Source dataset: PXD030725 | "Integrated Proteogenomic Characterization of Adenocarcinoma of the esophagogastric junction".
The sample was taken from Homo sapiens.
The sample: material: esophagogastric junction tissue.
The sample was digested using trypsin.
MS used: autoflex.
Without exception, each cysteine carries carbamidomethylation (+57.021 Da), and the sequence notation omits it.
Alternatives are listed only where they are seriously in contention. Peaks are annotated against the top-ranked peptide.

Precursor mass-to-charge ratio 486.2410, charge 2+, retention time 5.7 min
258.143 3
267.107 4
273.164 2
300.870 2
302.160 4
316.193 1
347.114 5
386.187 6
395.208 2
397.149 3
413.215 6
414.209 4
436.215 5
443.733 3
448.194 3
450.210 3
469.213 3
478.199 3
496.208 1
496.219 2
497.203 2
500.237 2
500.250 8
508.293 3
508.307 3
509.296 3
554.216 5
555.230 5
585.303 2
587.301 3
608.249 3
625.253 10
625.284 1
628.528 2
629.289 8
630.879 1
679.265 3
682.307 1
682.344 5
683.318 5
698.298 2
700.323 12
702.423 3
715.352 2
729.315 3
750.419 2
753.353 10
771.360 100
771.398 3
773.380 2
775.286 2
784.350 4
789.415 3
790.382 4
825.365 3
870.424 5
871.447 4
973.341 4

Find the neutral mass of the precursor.
970.467 Da. Working: subtract the proton mass 1.00728 from the m/z, then multiply by 2.

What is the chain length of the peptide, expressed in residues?
A total of 9 residues.

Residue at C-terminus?
The residue is lysine (K).

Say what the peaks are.
413.215 (y3 +HEK), 500.250 (y4 +S), 629.289 (y5 +E), 700.323 (y6 +A), 771.360 (y7 +A), 386.187 (y7++), 870.424 (y8 +V), 825.365 (b8), 258.143 (y2-H2O), 395.208 (y3-H2O), 682.307 (y6-H2O), 753.353 (y7-H2O), 267.107 (internal HE)

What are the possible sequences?
  TVAAESHEK, almost certain, 99%

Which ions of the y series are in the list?
y3, y4, y5, y6, y7 and y8.

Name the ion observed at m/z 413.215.
At m/z 413.215 the ion is y3, which denotes the last 3 residues (HEK), charge 1+.

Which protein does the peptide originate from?
Unconventional myosin-IXb (MYO9B, Q13459), residues 1132 to 1140.

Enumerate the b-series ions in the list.
b8.